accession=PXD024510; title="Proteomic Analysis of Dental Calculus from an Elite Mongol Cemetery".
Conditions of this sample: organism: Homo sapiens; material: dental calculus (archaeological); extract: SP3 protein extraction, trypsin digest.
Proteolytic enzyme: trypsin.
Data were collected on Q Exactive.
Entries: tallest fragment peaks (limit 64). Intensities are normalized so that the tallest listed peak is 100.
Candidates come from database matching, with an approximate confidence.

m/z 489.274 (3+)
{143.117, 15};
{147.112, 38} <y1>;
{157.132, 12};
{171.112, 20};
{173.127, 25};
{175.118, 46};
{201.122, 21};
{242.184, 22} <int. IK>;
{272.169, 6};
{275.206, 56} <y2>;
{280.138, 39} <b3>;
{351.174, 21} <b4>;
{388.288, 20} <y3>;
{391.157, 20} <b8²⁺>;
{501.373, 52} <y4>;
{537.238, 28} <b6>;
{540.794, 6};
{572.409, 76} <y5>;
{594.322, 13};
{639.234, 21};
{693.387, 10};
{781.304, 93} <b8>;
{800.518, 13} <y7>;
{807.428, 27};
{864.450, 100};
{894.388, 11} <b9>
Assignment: AAHAN(+0.98)AEDLALIKK
P(correct): 95%
Modifications: deamidation on N5; Bonds covered: 10 of 13; Precursor neutral mass: 1464.800 Da; Residues whose order the peaks leave open: A1-H3, N5-A6